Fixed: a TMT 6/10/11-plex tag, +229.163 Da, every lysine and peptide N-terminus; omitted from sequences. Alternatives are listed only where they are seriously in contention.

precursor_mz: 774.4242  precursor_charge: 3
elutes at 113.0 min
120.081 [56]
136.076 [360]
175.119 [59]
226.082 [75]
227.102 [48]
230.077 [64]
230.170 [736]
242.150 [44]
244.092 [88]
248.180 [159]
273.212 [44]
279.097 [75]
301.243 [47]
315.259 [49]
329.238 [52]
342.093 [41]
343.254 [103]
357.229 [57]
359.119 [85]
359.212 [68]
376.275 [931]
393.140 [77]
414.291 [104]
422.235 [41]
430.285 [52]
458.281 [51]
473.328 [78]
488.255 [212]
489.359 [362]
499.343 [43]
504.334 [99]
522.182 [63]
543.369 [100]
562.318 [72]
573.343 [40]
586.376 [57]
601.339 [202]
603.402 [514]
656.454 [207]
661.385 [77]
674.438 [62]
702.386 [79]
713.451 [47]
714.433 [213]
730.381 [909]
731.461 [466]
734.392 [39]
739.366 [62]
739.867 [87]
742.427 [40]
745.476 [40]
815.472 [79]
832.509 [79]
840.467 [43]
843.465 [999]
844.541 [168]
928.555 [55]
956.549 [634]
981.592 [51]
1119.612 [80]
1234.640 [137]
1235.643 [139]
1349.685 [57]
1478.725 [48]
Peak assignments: 376.28 = y1+ +K; 489.36 = y2+ +L; 603.40 = y3+ +N; 731.46 = y4+ +Q; 844.54 = y5+ +I; 359.21 = b1+ +E; 488.26 = b2+ +E; 601.34 = b3+ +I; 730.38 = b4+ +E; 843.47 = b5+ +L; 956.55 = b6+ +L; 1119.61 = b7+ +Y; 1234.64 = b8+ +D; 586.38 = y3-NH3+; 713.45 = y4-H2O+; 714.43 = y4-NH3+; 573.34 = a3+; 702.39 = a4+; 815.47 = a5+; 928.56 = a6+; 226.08 = int. NE-H2O; 230.08 = int. DN; 242.15 = int. IQ; 244.09 = int. NE; 279.10 = int. YD; 359.12 = int. DNE; 393.14 = int. YDN; 522.18 = int. YDNE; 136.08 = imm. Y; 230.17 = cleaved tag; 1235.64 = b8+ isotope
Likeliest peptide: EEIELLYDNEIQNLK
Confidence in the match: 99%
Modified residues: only the fixed ones
Elemental formula: C98[13C]8H171N21[15N]2O34
Theoretical neutral mass: 2320.2568 Da
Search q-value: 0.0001
From protein: Lamin-C (LamC, Q03427)
Species: Drosophila melanogaster
Observed mass: 2320.251 Da
Order taken from the database: N9-E10

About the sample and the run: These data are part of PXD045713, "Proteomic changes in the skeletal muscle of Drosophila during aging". Sample source (organism): Drosophila melanogaster. The sample: run type: fraction series; strain: w1118; material: thorax (skeletal muscle), male; mixed conditions: age 1 week and 8 weeks; fraction: 6. Proteins were subjected to digestion with trypsin. Measured on Orbitrap Fusion (HCD).